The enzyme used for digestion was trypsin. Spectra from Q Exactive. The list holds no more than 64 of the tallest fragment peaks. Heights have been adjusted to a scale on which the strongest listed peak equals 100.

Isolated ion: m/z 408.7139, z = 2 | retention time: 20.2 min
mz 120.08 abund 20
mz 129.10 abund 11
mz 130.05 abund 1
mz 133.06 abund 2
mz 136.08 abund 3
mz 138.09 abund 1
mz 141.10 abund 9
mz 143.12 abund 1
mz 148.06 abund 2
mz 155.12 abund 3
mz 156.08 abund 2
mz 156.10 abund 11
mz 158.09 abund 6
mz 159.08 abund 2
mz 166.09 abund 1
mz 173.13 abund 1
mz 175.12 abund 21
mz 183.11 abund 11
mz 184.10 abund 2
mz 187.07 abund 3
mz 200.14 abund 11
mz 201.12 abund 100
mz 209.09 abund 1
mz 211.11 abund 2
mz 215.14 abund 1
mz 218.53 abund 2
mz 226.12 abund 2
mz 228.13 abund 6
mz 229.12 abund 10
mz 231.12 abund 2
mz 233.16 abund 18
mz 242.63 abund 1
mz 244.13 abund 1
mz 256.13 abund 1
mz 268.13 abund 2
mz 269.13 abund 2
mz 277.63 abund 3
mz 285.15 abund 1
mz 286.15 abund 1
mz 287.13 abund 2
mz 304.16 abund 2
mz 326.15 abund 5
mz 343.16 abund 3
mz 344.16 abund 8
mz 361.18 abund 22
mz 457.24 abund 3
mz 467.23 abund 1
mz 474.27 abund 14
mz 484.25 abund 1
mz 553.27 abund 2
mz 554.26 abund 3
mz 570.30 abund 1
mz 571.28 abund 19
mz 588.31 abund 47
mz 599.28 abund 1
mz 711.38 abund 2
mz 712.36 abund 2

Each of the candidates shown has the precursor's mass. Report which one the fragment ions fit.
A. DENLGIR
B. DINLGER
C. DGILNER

Option B.

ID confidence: 99%
Peak annotations:
y1-NH3 158.09
internal GE-CO 159.08
y1 175.12
internal GE 187.07
internal IN-CO 200.14
a2 201.12
b2-H2O 211.11
internal IN 228.13
b2 229.12
internal NLG 285.15
y2-H2O 286.15
y2-NH3 287.13
y2 304.16
b3 343.16
y3-NH3 344.16
y3 361.18
y4-NH3 457.24
y4 474.27
y5-H2O 570.30
y5-NH3 571.28
y5 588.31